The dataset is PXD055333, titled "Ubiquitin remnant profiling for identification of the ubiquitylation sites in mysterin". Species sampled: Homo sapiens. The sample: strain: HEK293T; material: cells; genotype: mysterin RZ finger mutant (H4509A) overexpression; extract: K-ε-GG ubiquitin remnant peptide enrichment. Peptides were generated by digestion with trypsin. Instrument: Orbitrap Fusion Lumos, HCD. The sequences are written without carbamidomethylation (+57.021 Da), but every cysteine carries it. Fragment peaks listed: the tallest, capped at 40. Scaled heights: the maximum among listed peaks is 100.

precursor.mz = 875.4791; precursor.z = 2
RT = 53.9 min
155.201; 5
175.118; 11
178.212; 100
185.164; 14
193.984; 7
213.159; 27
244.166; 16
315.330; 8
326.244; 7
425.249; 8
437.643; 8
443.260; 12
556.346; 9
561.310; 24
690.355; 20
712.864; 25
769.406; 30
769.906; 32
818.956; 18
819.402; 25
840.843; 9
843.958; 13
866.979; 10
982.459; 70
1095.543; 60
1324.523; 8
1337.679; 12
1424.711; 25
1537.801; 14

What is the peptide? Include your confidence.
LVLSK(+114.04)LYEEGSNKR
Est. probability: 0.99

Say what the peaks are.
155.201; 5 ?
175.118; 11 y1
178.212; 100 ?
185.164; 14 a2
193.984; 7 ?
213.159; 27 b2
244.166; 16 ?
315.330; 8 ?
326.244; 7 b3
425.249; 8 int(LSK(+114.04)-18)
437.643; 8 ?
443.260; 12 int(LSK(+114.04))
556.346; 9 int(LSK(+114.04)L)
561.310; 24 y5
690.355; 20 y6
712.864; 25 y11^2+
769.406; 30 y12^2+
769.906; 32 y12^2+ isotope
818.956; 18 ?
819.402; 25 y7
840.843; 9 ?
843.958; 13 ?
866.979; 10 ?
982.459; 70 y8
1095.543; 60 y9
1324.523; 8 ?
1337.679; 12 y10
1424.711; 25 y11
1537.801; 14 y12

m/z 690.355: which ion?
m/z 690.355 represents y6, namely the last 6 residues (EGSNKR), charge 1+.